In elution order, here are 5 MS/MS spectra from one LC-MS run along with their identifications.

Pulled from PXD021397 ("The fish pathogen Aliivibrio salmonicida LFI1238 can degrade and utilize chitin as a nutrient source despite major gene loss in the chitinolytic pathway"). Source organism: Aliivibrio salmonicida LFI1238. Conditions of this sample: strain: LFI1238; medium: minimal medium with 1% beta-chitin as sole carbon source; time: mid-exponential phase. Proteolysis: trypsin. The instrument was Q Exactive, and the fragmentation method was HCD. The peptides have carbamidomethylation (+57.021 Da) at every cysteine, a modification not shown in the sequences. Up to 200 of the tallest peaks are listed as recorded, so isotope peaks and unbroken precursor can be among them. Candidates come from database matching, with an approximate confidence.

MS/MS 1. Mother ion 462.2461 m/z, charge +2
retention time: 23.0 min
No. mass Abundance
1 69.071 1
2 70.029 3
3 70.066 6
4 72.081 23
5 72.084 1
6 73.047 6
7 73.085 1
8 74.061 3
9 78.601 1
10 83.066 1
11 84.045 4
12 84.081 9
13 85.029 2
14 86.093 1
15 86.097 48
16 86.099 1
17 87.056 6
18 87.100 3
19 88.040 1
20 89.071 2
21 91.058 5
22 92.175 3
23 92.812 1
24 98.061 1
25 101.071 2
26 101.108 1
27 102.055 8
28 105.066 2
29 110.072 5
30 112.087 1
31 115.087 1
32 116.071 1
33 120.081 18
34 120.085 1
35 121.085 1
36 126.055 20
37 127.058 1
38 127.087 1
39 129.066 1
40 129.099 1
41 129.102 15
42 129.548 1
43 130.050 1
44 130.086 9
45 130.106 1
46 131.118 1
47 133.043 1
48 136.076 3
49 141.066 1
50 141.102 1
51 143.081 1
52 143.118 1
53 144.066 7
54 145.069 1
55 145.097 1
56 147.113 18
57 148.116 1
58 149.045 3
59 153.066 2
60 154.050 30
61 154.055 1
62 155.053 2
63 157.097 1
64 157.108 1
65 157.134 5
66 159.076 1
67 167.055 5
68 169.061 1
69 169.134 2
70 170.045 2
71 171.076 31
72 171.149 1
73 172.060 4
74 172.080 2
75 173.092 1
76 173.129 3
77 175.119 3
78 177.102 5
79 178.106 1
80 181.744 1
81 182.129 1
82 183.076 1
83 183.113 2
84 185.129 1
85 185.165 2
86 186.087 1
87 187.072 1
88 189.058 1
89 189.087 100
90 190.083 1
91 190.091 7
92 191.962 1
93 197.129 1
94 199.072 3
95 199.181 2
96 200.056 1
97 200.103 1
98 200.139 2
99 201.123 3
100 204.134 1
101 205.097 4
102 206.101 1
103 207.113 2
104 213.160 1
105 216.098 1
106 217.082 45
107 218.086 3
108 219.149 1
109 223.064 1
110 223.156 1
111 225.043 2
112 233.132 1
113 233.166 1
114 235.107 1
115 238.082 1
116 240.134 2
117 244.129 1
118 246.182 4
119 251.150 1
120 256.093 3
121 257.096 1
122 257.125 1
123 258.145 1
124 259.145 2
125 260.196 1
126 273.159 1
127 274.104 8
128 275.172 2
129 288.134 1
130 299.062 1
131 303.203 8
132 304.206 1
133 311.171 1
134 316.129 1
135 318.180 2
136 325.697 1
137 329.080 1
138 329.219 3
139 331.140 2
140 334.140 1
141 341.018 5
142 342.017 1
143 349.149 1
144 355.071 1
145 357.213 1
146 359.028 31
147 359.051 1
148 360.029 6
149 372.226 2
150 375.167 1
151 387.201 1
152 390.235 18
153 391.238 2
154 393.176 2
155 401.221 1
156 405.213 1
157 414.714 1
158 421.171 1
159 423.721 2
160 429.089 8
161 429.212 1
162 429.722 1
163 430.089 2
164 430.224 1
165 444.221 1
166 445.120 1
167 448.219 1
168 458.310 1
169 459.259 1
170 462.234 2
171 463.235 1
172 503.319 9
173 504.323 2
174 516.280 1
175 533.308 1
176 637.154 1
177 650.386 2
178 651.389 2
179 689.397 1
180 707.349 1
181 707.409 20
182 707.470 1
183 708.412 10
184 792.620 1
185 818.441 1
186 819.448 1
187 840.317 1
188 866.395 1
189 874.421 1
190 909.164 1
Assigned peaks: 72.081 immonium V, 73.085 immonium V+i, 84.045 immonium E-H2O, 84.081 immonium K-NH3, 86.097 immonium L/I, 87.100 immonium L/I+i, 101.108 immonium K, 102.055 immonium E, 120.081 immonium F, 121.085 immonium F+i, 129.102 y1-H2O, 130.086 y1-NH3, 147.113 y1, 148.116 y1+i, 157.097 int(GV), 159.076 int(EG-CO), 169.061 int(EG-H2O), 173.129 int(LS-CO), 177.102 int(GF-CO), 178.106 int(GF-CO)+i, 183.113 int(LS-H2O), 187.072 int(EG), 189.087 a2, 190.091 a2+i, 199.072 b2-H2O, 201.123 int(LS), 205.097 int(GF), 206.101 int(GF)+i, 217.082 b2, 218.086 b2+i, 240.134 int(LSG-H2O), 244.129 int(SGV), 246.182 y2, 256.093 b3-H2O, 257.096 b3-H2O+i, 258.145 int(LSG), 274.104 b3, 303.203 y3, 304.206 y3+i, 316.129 int(EGF-H2O), 318.180 int(GFL), 325.697 y6²⁺, 334.140 int(EGF), 357.213 int(LSGV), 372.226 y4-H2O, 390.235 y4, 391.238 y4+i, 393.176 a4, 405.213 int(GFLS), 421.171 b4, 503.319 y5, 504.323 y5+i, 650.386 y6, 651.389 y6+i, 689.397 y7-H2O, 707.409 y7, 708.412 y7+i, 818.441 y8-H2O, 819.448 y8-H2O+i
Top hit: SEGFLSGVK (confidence 99%)

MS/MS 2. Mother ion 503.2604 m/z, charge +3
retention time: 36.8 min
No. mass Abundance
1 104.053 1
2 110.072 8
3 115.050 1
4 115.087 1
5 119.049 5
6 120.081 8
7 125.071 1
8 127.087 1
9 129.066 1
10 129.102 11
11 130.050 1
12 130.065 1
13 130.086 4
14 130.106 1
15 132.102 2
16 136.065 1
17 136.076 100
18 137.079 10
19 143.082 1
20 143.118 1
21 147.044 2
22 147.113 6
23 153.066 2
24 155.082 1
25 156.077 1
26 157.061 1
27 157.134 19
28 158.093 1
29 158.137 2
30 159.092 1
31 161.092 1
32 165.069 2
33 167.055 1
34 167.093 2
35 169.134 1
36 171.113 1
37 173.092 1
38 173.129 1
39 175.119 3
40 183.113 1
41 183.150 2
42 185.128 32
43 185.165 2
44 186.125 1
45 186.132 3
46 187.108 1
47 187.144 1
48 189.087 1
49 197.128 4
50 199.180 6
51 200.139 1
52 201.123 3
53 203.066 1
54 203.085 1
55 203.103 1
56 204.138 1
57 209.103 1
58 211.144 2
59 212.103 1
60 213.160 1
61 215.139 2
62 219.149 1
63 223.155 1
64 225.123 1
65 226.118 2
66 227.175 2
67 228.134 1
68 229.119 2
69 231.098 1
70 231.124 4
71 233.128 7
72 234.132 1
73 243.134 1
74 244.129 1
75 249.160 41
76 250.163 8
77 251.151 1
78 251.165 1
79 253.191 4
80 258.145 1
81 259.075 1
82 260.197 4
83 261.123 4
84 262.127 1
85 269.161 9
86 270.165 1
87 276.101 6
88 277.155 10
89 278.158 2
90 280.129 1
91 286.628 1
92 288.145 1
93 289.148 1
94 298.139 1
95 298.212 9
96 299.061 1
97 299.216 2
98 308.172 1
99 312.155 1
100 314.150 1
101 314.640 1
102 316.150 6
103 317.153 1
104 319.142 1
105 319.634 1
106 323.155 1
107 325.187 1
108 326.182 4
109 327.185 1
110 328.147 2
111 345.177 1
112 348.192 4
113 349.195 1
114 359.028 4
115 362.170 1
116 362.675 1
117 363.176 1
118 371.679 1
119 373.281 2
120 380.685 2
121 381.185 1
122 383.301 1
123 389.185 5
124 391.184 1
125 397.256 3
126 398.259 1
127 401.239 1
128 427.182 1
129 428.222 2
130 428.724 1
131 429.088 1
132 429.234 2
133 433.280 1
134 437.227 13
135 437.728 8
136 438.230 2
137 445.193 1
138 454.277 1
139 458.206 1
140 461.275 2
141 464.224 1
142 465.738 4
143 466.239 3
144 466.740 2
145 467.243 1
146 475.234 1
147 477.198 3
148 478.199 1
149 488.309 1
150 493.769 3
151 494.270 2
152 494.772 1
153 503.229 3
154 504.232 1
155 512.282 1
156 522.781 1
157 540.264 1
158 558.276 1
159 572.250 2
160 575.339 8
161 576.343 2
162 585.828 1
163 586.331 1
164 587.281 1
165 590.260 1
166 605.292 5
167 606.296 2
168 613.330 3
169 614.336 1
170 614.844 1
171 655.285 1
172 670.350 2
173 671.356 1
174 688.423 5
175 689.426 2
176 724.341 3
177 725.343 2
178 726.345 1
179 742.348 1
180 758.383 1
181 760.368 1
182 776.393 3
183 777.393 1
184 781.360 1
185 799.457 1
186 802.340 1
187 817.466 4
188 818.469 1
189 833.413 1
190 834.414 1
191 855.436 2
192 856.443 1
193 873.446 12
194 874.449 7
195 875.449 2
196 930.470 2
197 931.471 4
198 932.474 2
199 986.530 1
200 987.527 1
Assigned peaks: 104.053 immonium M, 129.102 y1-H2O, 130.086 y1-NH3, 147.113 y1, 187.144 y3²⁺, 212.103 b2-CH4SO, 259.075 b2-NH3, 260.197 y2, 276.101 b2, 325.187 b3-CH4SO, 373.281 y3, 389.185 b3, 488.309 y4, 572.250 b5-H2O, 575.339 y5, 576.343 y5+i, 590.260 b5, 688.423 y6, 689.426 y6+i, 799.457 y7-H2O, 802.340 b7-H2O, 817.466 y7, 818.469 y7+i
Top hit: M[Oxidation]QLNSTEISDLIK (confidence 90%)

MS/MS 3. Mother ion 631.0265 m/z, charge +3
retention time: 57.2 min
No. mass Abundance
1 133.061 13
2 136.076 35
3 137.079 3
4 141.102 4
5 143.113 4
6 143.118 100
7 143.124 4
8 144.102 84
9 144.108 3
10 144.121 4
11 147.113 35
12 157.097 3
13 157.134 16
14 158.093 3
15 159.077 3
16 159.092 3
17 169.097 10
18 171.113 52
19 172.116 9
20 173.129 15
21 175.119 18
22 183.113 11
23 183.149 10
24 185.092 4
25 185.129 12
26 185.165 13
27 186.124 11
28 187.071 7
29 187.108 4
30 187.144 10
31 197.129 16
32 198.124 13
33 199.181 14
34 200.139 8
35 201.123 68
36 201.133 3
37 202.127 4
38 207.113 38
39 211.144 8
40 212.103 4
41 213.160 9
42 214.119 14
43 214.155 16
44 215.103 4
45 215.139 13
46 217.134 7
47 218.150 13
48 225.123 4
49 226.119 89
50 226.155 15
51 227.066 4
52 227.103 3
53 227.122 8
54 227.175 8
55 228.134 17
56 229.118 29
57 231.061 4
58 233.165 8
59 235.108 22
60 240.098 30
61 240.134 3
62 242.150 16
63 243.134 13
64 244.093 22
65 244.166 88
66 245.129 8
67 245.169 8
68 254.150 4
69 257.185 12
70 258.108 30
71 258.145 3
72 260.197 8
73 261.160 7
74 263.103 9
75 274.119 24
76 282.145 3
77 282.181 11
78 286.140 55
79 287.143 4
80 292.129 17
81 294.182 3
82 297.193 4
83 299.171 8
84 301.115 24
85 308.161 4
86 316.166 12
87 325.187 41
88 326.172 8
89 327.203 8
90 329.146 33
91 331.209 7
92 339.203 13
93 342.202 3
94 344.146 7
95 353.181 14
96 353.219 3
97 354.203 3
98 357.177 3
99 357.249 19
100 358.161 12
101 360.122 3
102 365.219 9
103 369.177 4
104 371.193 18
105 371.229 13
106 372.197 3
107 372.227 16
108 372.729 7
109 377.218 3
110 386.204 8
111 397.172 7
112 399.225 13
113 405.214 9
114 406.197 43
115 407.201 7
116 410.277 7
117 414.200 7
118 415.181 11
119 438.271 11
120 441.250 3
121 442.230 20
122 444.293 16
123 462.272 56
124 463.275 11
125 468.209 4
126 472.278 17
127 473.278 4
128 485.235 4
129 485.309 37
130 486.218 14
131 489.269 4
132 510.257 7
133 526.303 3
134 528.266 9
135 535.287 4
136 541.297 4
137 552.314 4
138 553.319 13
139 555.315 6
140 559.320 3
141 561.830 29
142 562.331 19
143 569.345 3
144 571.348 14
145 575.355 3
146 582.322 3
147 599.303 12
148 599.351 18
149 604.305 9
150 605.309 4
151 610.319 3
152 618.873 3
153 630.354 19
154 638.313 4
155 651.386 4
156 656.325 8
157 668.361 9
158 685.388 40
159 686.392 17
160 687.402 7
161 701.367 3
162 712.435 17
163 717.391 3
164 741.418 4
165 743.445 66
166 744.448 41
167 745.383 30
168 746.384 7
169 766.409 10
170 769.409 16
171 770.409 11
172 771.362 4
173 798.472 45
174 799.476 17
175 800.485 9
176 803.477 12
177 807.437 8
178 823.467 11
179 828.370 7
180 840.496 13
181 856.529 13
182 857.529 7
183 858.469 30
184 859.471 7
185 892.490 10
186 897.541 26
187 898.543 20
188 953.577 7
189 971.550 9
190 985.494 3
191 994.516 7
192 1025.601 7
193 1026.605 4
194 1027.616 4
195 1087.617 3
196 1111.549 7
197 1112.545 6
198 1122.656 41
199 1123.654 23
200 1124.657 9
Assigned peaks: 143.118 a2, 147.113 y1, 171.113 b2, 172.116 b2+i, 226.155 y2-H2O, 244.166 y2, 245.169 y2+i, 258.145 a3, 286.140 b3, 287.143 b3+i, 325.187 int(PQV), 326.172 int(DLP), 327.203 int(VIN), 329.146 int(NVD), 339.203 int(QLP), 342.202 int(LDI), 353.181 int(IEQ-H2O), 357.249 y3, 358.161 int(DIE), 371.193 int(IEQ), 371.229 a4, 372.197 int(IEQ)+i, 399.225 b4, 438.271 int(LPQV), 442.230 int(INVD), 472.278 y4, 473.278 y4+i, 486.218 int(DIEQ), 510.257 b5-H2O, 528.266 b5, 552.314 int(PQVIN), 553.319 y10-NH3²⁺, 561.830 y10²⁺, 562.331 y10²⁺+i, 571.348 y5, 638.313 b6-H2O, 651.386 int(PQVINV), 656.325 b6, 668.361 y6-NH3, 685.388 y6, 686.392 y6+i, 741.418 a7, 769.409 b7, 770.409 b7+i, 798.472 y7, 799.476 y7+i, 800.485 y7+2i, 897.541 y8, 898.543 y8+i, 994.516 b9, 1025.601 y9, 1026.605 y9+i, 1027.616 y9+2i, 1122.656 y10, 1123.654 y10+i, 1124.657 y10+2i
Top hit: GLDIEQLPQVINVDLPK (confidence 99%)

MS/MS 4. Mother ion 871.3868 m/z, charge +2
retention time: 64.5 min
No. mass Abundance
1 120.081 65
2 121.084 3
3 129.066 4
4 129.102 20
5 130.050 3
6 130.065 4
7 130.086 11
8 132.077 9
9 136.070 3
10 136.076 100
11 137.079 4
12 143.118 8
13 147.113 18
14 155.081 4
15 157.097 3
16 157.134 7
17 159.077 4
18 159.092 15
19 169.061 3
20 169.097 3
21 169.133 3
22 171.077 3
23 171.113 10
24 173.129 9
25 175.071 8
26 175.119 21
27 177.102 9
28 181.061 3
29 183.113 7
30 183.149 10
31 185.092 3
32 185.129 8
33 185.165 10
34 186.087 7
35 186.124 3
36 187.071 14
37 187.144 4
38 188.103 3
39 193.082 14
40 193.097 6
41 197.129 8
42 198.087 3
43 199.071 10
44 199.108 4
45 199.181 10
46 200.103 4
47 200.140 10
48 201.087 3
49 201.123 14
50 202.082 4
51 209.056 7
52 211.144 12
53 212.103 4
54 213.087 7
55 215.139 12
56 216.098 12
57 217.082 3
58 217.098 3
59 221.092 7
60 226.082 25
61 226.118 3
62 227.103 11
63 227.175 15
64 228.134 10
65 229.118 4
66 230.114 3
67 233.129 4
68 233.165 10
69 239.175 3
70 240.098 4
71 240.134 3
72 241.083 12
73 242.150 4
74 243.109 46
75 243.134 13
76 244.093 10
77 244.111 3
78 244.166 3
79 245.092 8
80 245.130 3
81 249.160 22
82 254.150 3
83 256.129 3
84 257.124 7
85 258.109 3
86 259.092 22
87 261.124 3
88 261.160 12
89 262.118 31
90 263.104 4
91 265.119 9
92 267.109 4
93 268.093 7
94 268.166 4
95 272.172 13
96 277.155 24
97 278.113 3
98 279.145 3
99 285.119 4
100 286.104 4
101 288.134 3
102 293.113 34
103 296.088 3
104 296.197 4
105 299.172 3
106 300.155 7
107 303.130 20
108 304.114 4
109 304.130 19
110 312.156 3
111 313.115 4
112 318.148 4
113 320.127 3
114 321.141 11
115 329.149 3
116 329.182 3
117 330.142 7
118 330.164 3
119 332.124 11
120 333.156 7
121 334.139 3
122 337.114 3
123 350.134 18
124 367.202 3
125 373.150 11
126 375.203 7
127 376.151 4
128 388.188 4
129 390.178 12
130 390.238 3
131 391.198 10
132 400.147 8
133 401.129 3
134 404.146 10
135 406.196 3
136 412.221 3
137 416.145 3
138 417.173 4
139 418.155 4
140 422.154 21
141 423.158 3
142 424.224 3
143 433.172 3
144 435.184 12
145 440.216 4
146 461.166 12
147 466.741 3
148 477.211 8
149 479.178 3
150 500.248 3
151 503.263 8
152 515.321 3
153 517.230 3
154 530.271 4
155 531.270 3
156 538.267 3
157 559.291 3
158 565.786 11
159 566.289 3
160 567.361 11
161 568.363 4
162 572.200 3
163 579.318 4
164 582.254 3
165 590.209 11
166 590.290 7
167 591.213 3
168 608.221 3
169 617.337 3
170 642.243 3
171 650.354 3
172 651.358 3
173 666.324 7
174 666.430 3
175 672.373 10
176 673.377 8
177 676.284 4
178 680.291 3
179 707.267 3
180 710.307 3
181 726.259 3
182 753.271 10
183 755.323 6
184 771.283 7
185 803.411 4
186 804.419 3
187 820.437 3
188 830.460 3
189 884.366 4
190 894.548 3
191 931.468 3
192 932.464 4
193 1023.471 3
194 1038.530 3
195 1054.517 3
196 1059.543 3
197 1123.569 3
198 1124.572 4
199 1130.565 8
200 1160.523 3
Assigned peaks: 120.081 immonium F, 121.084 immonium F+i, 136.076 immonium Y, 137.079 immonium Y+i, 159.077 a2, 169.061 b2-H2O, 175.071 y2-H2O, 187.071 b2, 193.082 y2, 303.130 y3-H2O, 304.114 y3-NH3, 321.141 y3, 330.142 int(NQS), 332.124 b3-H2O, 350.134 b3, 375.203 int(LFN), 388.188 int(EYL-H2O), 390.178 int(FNQ), 390.238 int(LYL), 404.146 int(YEE-H2O), 406.196 int(EYL), 417.173 y4-H2O, 418.155 y4-NH3, 422.154 int(YEE), 423.158 int(YEE)+i, 424.224 int(YLF), 435.184 y4, 440.216 int(YLY), 461.166 b4-H2O, 477.211 int(FNQS), 479.178 b4, 503.263 int(LFNQ), 538.267 int(YLFN), 582.254 y5, 590.209 b5-H2O, 591.213 b5-H2O+i, 608.221 b5, 753.271 b6-H2O, 771.283 b6, 884.366 b7, 1160.523 b9
Top hit: EGYEEYLYLFNQSS (confidence 90%)

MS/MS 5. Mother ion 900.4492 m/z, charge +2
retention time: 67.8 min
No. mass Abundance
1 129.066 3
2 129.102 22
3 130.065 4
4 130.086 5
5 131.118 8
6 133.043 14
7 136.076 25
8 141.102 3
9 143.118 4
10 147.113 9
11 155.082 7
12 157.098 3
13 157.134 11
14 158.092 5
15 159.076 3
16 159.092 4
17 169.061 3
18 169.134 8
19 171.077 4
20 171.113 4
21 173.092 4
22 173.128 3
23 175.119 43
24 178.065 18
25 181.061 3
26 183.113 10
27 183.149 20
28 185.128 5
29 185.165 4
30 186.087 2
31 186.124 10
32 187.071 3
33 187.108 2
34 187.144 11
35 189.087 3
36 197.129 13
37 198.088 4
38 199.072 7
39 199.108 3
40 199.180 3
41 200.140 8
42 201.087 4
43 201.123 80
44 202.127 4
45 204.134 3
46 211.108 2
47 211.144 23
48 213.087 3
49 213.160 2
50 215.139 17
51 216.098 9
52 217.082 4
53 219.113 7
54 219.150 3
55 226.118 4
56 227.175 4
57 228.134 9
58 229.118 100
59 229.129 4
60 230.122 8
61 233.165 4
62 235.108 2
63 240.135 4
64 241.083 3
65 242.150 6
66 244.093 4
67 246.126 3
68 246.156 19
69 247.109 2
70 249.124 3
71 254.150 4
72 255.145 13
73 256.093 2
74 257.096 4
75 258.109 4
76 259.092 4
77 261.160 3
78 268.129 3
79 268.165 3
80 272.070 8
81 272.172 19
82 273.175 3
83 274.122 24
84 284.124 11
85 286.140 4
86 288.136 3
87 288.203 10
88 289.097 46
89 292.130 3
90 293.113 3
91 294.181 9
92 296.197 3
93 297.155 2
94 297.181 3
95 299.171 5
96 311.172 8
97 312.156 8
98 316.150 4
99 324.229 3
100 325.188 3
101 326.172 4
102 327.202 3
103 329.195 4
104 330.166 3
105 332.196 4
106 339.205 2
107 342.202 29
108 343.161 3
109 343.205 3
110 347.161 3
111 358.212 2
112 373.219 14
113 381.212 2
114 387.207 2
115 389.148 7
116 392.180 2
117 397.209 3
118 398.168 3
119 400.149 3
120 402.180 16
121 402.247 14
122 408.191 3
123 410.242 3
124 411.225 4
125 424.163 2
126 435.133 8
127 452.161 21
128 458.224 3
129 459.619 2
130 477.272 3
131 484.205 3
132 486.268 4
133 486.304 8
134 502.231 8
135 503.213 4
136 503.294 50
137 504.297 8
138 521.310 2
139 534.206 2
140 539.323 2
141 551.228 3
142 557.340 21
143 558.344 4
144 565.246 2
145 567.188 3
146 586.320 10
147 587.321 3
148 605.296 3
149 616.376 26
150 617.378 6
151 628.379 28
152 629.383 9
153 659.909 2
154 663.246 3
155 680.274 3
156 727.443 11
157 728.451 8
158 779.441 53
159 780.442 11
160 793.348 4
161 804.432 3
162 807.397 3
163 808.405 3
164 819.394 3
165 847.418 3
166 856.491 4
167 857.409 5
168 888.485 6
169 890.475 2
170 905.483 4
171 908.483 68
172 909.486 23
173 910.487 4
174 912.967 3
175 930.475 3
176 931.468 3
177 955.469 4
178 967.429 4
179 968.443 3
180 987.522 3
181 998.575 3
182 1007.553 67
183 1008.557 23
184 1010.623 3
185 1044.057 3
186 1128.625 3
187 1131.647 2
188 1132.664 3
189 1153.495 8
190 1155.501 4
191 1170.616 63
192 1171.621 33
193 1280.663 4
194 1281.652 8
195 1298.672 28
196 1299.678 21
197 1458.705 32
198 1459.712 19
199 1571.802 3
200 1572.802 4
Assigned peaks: 133.043 immonium C(cam), 136.076 immonium Y, 158.092 y1-NH3, 175.119 y1, 187.144 int(IT-CO), 197.129 int(IT-H2O), 198.088 int(TN-H2O), 199.180 int(IL-CO), 200.140 int(NL-CO), 201.123 a2, 202.127 a2+i, 211.108 b2-H2O, 215.139 int(IT), 216.098 int(TN), 227.175 int(IL), 228.134 int(NL), 229.118 b2, 230.122 b2+i, 246.126 int(LC-CO), 274.122 int(LC), 288.203 y2, 289.097 int(CQ), 292.130 int(QY), 293.113 int(EY), 342.202 b3, 343.205 b3+i, 387.207 int(ILC), 392.180 int(YVE), 402.180 int(LCQ), 402.247 y3, 452.161 int(CQY), 486.268 y4-NH3, 502.231 b4, 503.294 y4, 504.297 y4+i, 551.228 int(CQYV), 565.246 int(LCQY), 616.376 y5, 617.378 y5+i, 779.441 y6, 780.442 y6+i, 793.348 b6, 890.475 y7-H2O, 908.483 y7, 909.486 y7+i, 910.487 y7+2i, 1007.553 y8, 1008.557 y8+i, 1170.616 y9, 1171.621 y9+i, 1280.663 y10-H2O, 1281.652 y10-NH3, 1298.672 y10, 1299.678 y10+i, 1458.705 y11, 1459.712 y11+i, 1571.802 y12, 1572.802 y12+i
Top hit: DILCQYVEYITNLR (confidence 90%)